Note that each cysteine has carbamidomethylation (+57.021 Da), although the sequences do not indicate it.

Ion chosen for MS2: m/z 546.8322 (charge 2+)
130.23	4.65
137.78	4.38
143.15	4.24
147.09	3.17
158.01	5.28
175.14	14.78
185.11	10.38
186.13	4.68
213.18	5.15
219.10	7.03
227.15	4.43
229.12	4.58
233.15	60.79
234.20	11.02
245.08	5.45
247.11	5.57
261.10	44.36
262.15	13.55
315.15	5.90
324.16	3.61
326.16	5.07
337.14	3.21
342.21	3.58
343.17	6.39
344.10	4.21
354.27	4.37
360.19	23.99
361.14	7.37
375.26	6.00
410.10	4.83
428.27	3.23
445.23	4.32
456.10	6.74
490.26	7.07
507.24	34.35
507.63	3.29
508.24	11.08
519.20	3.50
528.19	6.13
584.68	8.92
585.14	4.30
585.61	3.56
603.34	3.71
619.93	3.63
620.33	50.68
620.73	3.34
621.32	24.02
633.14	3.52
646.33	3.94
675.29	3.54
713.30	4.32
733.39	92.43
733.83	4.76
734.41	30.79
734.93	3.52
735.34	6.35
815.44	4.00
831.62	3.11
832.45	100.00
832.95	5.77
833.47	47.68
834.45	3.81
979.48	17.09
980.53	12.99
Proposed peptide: IFVLLFNAR, near certain
Calculated monoisotopic mass: 1091.6492 Da | Precursor error: +0.6 ppm | Intensity explained: 58% | Backbone bonds with an ion: 6 of 8 | Neutral mass: 1091.650 Da
What each peak is:
130.23	4.65 "?"
137.78	4.38 "?"
143.15	4.24 "?"
147.09	3.17 "?"
158.01	5.28 "y1-NH3"
175.14	14.78 "y1"
185.11	10.38 "?"
186.13	4.68 "?"
213.18	5.15 "?"
219.10	7.03 "?"
227.15	4.43 "?"
229.12	4.58 "y2-NH3"
233.15	60.79 "a2"
234.20	11.02 "?"
245.08	5.45 "?"
247.11	5.57 "?"
261.10	44.36 "b2"
262.15	13.55 "?"
315.15	5.90 "?"
324.16	3.61 "?"
326.16	5.07 "?"
337.14	3.21 "?"
342.21	3.58 "?"
343.17	6.39 "?"
344.10	4.21 "?"
354.27	4.37 "?"
360.19	23.99 "y3 or b3"
361.14	7.37 "?"
375.26	6.00 "?"
410.10	4.83 "?"
428.27	3.23 "?"
445.23	4.32 "a4"
456.10	6.74 "?"
490.26	7.07 "?"
507.24	34.35 "y4"
507.63	3.29 "?"
508.24	11.08 "?"
519.20	3.50 "?"
528.19	6.13 "?"
584.68	8.92 "?"
585.14	4.30 "?"
585.61	3.56 "?"
603.34	3.71 "y5-NH3"
619.93	3.63 "?"
620.33	50.68 "y5"
620.73	3.34 "?"
621.32	24.02 "?"
633.14	3.52 "?"
646.33	3.94 "?"
675.29	3.54 "?"
713.30	4.32 "?"
733.39	92.43 "y6"
733.83	4.76 "?"
734.41	30.79 "?"
734.93	3.52 "?"
735.34	6.35 "?"
815.44	4.00 "y7-NH3"
831.62	3.11 "?"
832.45	100.00 "y7"
832.95	5.77 "?"
833.47	47.68 "?"
834.45	3.81 "?"
979.48	17.09 "y8"
980.53	12.99 "y8 isotope"

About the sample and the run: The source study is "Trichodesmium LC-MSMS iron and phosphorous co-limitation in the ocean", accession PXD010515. The sample material stems from Trichodesmium erythraeum IMS101. Sample details: strain: IMS101. For digestion, trypsin was used. Data were collected on Orbitrap Fusion. Fragments were measured at unit resolution, so match them within 0.5 m/z.